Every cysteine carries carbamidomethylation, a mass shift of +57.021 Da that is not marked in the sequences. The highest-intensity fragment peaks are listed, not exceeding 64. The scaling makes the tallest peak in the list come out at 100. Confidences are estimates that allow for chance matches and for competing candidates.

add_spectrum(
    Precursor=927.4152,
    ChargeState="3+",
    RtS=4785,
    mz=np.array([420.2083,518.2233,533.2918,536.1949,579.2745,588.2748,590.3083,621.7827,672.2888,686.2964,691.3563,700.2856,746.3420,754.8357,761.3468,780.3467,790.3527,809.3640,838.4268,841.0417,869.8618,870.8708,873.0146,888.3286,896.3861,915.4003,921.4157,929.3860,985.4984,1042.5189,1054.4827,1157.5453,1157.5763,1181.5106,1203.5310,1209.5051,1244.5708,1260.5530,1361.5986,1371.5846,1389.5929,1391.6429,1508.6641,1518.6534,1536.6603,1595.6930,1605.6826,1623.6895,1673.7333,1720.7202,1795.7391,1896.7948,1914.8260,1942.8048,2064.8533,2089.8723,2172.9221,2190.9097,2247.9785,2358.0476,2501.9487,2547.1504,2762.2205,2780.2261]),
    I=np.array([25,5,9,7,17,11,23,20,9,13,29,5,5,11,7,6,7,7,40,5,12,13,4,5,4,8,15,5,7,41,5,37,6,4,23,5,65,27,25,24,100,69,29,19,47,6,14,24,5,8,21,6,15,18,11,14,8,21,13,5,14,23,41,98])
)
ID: SM[Oxidation]TSLSHGTDGLGEFSDGFFTGLGTDK
Conf.: secure, 99%
Modified residues: oxidation on M2; Molecular formula: C119H178N30O45S; Error: -1.6 ppm; Intensity explained: 77%; Neutral mass: 2779.224 Da
Peak annotations: 420.21 -> y4+ | 533.29 -> y5+ | 590.31 -> y6+ | 691.36 -> y7+ | 838.43 -> y8+ | 985.50 -> y9+ | 1042.52 -> y10+ | 1157.55 -> y11+ | 579.27 -> y11++ | 1244.57 -> y12+ | 1391.64 -> y13+ | 1203.53 -> b12+ | 1260.55 -> b13+ | 1389.59 -> b14+ | 1536.66 -> b15+ | 1623.69 -> b16+ | 869.86 -> b17++ | 1795.74 -> b18+ | 1942.80 -> b19+ | 2089.87 -> b20+ | 2190.91 -> b21+ | 780.35 -> y15-H2O++ | 518.22 -> b5-H2O+ | 1371.58 -> b14-H2O+ | 686.30 -> b14-H2O++ | 1518.65 -> b15-H2O+ | 1605.68 -> b16-H2O+ | 1720.72 -> b17-H2O+ | 2172.92 -> b21-H2O+ | 1361.60 -> a14+ | 1508.66 -> a15+ | 1595.69 -> a16+ | 921.42 -> p-H2O+++ | 2780.23 -> p+

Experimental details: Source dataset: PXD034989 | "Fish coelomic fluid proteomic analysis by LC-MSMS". enzyme=trypsin. Which instrument? timsTOF Pro.